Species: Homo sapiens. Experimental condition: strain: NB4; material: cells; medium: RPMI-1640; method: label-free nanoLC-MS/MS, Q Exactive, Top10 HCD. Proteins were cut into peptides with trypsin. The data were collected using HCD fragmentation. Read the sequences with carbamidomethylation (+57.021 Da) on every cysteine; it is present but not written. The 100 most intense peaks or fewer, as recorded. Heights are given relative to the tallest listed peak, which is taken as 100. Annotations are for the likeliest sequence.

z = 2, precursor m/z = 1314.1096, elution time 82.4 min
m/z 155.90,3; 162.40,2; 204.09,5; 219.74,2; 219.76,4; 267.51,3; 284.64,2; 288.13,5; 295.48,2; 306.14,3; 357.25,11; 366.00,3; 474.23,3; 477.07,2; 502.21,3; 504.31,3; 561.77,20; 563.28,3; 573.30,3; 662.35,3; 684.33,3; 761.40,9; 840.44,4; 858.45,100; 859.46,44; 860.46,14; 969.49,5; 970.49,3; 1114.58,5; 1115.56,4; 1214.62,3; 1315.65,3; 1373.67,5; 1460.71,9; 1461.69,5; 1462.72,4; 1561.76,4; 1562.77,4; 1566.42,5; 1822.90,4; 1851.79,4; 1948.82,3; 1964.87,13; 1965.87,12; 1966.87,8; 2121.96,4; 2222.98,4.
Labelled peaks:
* 357.25 = y3 +PLK
* 504.31 = y4 +F
* 761.40 = y6 +PC
* 858.45 = y7 +P
* 1114.58 = y9 +QQ
* 1373.67 = y11 +CV
* 1460.71 = y12 +S
* 1561.76 = y13 +T
* 1964.87 = y16 +NCE
* 306.14 = b3 +ASF
* 563.28 = b6 +VTG
* 662.35 = b7 +V
* 969.49 = y8-NH3
* 288.13 = b3-H2O
* 502.21 = internal PPCF
* 859.46 = y7 M+1
* 860.46 = y7 M+2
* 970.49 = y8-NH3 M+1
* 1562.77 = y13 M+1
* 1965.87 = y16 M+1
* 1966.87 = y16 M+2
Possible peptides: {"ASFVTGVNCETSCVQQPPCFPLK at M+1": 0.85}
Chemical formula: C113H176N30O36S3; Matched intensity: 72%; Bonds covered: 11 of 22; Source protein: Myeloperoxidase (MPO, P05164); Location: 273-295; Taxon: Homo sapiens; Stretches of unproven order: A1-F3, V4-G6, N8-E10, C13-V14, P18-C19, P21-K23